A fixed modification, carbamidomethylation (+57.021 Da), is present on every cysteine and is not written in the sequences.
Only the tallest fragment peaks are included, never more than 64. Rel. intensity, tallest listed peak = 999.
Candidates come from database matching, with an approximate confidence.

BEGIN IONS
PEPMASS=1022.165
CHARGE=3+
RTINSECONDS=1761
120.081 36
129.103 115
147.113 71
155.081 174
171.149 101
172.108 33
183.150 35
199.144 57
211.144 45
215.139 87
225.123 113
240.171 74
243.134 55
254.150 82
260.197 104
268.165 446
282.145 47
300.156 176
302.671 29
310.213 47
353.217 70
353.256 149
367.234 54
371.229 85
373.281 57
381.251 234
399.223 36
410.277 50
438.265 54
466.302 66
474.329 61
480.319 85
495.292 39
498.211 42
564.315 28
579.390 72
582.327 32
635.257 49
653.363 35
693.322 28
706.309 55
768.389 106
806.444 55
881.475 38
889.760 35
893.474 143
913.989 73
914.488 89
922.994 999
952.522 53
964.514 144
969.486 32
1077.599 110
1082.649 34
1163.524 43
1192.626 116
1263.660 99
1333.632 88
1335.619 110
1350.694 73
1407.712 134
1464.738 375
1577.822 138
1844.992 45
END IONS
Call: ELGVPIVMHDYLTGGFTANT[Formyl]TLAHYCR
Confidence in the match: doubtful
Alternative assignments: ELGVPIVMHDYLTGGFTANTT[Formyl]LAHYCR (doubtful)
Precursor neutral mass: 3063.473 Da
Identified fragments (top candidate):
- b3, 300.156
- b2-18, 225.123
- y11, 1335.619
- y23^2+, 1333.632
- a2, 215.139
- a4, 371.229
- b2, 243.134
- y5, 706.309
- b3-18, 282.145
- y9, 1163.524
- y3, 498.211
- imm F, 120.081
- b4, 399.223

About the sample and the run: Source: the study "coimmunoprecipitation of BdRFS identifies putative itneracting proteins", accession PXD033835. The material is from Brachypodium distachyon. The proteins underwent trypsin digestion. Fragmentation: HCD; instrument: Q Exactive HF.